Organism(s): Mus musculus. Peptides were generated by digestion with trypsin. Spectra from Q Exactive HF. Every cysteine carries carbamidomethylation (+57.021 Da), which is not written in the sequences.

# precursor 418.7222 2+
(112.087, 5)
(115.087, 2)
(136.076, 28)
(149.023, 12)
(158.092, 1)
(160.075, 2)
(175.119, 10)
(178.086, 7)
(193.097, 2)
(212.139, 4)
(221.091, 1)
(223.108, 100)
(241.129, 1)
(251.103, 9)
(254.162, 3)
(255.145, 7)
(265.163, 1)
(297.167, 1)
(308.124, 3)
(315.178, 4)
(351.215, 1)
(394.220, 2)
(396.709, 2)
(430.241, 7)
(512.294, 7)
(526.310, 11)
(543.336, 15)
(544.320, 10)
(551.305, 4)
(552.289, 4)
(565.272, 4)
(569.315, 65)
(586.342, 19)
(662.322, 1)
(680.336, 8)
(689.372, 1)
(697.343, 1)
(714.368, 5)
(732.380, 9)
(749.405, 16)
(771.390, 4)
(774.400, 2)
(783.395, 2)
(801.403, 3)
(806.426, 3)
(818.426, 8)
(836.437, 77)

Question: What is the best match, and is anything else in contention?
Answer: SYGTRPR
Confidence: high, 99%
Close rivals: none

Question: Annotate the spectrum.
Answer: 112.087 -> imm(R-17) | 136.076 -> imm(Y) | 158.092 -> y1-17 | 175.119 -> y1 | 193.097 -> int YG-28 | 221.091 -> int YG | 223.108 -> a2 | 251.103 -> b2 | 254.162 -> y2-18 | 255.145 -> y2-17 | 265.163 -> y4^2+ | 297.167 -> int GTR-18 | 308.124 -> b3 | 315.178 -> int GTR | 512.294 -> y4-17 | 565.272 -> b5 | 569.315 -> y5-17 | 586.342 -> y5 | 662.322 -> b6 | 732.380 -> y6-17 | 749.405 -> y6 | 836.437 -> parent

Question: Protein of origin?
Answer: Pigment epithelium-derived factor (Serpinf1, P97298), residues 160 to 166 (other genes whose proteins hold it: 1).

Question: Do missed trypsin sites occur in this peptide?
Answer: None present.

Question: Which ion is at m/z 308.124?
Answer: That peak, m/z 308.124, is b3: the first 3 residues (SYG), charge 1+.